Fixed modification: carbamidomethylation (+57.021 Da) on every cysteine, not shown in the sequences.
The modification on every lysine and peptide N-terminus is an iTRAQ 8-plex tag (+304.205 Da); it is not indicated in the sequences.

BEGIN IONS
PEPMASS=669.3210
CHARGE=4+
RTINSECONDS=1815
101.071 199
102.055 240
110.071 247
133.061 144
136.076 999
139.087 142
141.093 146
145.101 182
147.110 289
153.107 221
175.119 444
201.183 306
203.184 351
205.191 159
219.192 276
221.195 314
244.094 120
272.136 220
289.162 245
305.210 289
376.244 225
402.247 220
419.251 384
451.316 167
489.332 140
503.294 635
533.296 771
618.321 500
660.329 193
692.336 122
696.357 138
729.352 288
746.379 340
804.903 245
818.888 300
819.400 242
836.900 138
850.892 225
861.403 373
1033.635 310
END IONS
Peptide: NNYATM(+15.99)RPDSTEIDQDTINR 0.99
Modifications: oxidation on M6 | Precursor mass error: -2.2 ppm | Share of listed intensity explained: 56% | Cleavages seen: 12 of 19 | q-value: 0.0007 | Source protein: Collagen alpha-2(VI) chain (COL6A2, A0A8C2NYL9) | Location: 222-241 | Order not shown by the fragments: A4-D9, S10-E12
Explained peaks: 101.071 Imm-Q, 102.055 Imm-E, 136.076 Imm-Y, 175.119 y1, 244.094 internal-DQ, 272.136 y2-NH3, 289.162 y2, 402.247 y3, 419.251 b1, 503.294 y4, 533.296 b2, 618.321 y5, 692.336 b9²⁺, 696.357 b3, 729.352 y6-NH3, 746.379 y6, 850.892 b12²⁺, 861.403 y7

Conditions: The biological source of the sample is Capra hircus. Conditions of this sample: strain: Anhui white goat; material: ovary; itraq mix: prepubertal and pubertal ovaries. Cleaved with trypsin. Measurements were performed with Q Exactive HF as the instrument.